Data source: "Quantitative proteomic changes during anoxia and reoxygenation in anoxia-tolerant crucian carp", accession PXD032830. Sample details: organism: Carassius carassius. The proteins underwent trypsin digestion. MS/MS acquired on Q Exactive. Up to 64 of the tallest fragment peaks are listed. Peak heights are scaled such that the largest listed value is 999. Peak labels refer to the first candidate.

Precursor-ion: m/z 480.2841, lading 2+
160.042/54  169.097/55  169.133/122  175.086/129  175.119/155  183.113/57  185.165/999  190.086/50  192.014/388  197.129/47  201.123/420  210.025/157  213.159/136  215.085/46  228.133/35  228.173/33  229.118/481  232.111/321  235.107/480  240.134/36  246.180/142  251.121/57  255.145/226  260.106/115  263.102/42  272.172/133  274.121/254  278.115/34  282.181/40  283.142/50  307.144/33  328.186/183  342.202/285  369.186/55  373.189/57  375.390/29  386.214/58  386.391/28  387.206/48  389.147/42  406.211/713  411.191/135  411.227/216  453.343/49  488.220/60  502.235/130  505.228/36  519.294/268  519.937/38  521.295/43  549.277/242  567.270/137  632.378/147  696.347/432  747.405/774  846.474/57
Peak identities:
- y2, 246.180
- y3, 406.211
- y4, 519.294
- y5, 632.378
- y6, 747.405
- y7, 846.474
- b2, 213.159
- b3, 328.186
- a2, 185.165
- internal DII, 342.202
- internal IC(+57.02)V, 373.189
- internal IIC(+57.02), 387.206
- internal DIIC(+57.02), 502.235
Peptide call: LVDIIC(+57.02)VK
Confidence: firm
Modifications: carbamidomethylation on C6
Calculated mass: 958.5521 Da
Mass error: +1.6 ppm
Matched intensity: 41%
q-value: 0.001
Observed mass: 958.554 Da